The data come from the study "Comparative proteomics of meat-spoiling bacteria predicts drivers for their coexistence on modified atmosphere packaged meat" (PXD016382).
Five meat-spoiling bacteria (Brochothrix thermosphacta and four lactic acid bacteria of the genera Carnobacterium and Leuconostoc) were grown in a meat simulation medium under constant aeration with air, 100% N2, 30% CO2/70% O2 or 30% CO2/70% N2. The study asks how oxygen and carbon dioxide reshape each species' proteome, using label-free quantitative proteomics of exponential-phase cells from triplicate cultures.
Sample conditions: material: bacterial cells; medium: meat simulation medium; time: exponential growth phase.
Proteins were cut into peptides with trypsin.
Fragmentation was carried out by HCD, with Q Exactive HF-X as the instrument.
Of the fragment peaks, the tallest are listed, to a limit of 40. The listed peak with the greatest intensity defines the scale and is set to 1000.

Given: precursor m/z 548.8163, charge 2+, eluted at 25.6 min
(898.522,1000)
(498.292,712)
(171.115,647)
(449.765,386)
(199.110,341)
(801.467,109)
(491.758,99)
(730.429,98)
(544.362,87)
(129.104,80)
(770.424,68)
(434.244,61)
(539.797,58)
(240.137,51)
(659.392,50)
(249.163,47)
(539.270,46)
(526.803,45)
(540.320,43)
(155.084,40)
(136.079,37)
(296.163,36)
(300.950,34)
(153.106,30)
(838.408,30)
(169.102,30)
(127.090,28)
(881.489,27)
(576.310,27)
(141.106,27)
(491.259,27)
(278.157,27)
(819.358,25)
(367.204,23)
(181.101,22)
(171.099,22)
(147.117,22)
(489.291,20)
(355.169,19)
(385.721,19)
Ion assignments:
147.117	y1+
544.362	y4+
659.392	y5+
730.429	y6+
801.467	y7+
898.522	y8+
449.765	y8++
498.292	y9++
199.110	b2+
296.163	b3+
367.204	b4+
129.104	y1-H2O+
881.489	y8-NH3+
489.291	y9-H2O++
181.101	b2-H2O+
278.157	b3-H2O+
171.115	a2+
240.137	int(PAA)
355.169	int(PAAD)
ID: TPPAADQLRK [99%]
Elemental formula: C47H81N15O15
Theoretical neutral mass: 1095.6037 Da
Error: +13.1 ppm
Intensity explained: 82%
Bond coverage: 7 of 9
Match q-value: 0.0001
Residues the ladder does not order: Q7-R9